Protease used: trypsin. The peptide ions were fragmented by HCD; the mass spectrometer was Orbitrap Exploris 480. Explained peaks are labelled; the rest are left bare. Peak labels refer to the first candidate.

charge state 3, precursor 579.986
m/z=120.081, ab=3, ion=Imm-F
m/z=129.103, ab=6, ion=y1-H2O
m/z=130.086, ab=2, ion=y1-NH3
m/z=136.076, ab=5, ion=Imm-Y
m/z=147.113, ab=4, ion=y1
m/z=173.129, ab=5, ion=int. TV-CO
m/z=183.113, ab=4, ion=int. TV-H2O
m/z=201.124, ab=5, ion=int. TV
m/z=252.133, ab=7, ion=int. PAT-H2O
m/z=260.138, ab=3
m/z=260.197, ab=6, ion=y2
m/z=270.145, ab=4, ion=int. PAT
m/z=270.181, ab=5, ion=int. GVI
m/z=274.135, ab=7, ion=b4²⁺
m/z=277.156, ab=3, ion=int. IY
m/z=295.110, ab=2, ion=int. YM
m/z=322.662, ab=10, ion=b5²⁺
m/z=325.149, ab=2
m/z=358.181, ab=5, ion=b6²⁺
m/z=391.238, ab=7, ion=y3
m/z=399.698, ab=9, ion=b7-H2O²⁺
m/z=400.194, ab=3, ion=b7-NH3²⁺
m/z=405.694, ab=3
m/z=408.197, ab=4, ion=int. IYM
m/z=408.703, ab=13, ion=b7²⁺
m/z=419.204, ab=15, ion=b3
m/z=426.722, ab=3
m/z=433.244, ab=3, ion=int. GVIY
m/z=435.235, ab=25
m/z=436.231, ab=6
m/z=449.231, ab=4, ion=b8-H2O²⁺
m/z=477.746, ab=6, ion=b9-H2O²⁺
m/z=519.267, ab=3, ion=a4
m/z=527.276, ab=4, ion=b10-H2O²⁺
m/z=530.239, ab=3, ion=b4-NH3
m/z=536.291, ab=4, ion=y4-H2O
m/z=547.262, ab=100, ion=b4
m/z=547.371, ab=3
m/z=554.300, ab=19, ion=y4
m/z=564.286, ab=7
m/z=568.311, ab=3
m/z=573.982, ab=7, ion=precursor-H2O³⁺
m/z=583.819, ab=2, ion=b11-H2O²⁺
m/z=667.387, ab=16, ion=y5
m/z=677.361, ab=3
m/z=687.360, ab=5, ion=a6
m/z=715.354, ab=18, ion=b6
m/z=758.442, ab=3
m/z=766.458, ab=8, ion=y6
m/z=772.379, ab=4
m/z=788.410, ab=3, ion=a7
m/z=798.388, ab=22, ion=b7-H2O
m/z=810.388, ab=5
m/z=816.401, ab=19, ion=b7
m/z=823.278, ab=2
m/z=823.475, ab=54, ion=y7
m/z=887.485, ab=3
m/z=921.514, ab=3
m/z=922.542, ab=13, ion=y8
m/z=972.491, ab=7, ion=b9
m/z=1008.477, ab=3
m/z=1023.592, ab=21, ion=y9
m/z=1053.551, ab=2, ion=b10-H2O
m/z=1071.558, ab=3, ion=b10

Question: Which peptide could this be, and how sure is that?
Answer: RFDQPATVGVIYMLK 99%

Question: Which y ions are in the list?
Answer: y1, y2, y3, y4, y5, y6, y7, y8 and y9.

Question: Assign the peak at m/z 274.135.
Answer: m/z 274.135 is labelled b4²⁺, which refers to the first 4 residues (RFDQ), charge 2+.

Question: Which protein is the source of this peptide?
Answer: DNA-directed RNA polymerase subunit beta (rpoB, F0RA30, Cellulophaga lytica), residues 1148 to 1162.

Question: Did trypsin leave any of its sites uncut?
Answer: Number missed: 1, directly after R1.